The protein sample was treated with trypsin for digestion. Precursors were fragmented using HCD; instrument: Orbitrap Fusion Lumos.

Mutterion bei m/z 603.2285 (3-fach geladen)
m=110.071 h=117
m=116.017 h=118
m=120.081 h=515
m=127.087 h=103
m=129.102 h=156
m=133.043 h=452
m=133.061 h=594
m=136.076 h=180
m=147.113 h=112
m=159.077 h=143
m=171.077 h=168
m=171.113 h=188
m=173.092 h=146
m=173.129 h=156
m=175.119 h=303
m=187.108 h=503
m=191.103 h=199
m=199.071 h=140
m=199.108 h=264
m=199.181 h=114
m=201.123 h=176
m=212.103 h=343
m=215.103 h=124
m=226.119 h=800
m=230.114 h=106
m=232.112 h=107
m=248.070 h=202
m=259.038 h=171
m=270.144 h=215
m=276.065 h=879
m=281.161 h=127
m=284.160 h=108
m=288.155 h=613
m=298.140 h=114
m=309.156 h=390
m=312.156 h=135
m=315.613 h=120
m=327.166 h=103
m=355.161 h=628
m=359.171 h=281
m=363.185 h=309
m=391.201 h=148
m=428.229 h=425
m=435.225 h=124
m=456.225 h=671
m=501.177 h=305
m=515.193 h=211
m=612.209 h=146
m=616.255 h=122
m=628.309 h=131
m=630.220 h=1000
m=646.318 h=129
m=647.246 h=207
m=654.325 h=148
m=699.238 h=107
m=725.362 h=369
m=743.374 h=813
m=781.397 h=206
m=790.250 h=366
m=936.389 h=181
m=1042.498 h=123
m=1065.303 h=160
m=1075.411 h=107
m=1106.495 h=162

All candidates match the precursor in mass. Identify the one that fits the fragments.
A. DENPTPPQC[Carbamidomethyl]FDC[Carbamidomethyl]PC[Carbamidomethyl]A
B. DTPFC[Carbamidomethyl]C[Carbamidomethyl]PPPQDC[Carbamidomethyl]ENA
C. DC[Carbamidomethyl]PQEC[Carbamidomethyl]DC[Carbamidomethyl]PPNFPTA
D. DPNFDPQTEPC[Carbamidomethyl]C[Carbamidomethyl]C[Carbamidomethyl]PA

The answer is C. Matched fragment ions of the b and y series: 0 for A, 0 for B, 10 for C and 1 for D.

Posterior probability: 99%
Annotated peaks:
m/z 630.220: b5
m/z 276.065: b2
m/z 743.374: y7
m/z 456.225: internal PPNF
m/z 355.161: internal PQE
m/z 288.155: y3
m/z 120.081: imm(F)
m/z 133.043: imm(C(cam))
m/z 309.156: internal PPN
m/z 725.362: y7-H2O
m/z 790.250: b6
m/z 501.177: b4
m/z 359.171: internal PNF
m/z 270.144: y3-H2O
m/z 515.193: internal C[Carbamidomethyl]PQE
m/z 248.070: a2
m/z 191.103: y2
m/z 1065.303: b8
m/z 654.325: internal PPNFPT
m/z 173.092: y2-H2O
m/z 612.209: b5-H2O
m/z 628.309: y6-H2O
m/z 646.318: y6
m/z 435.225: y4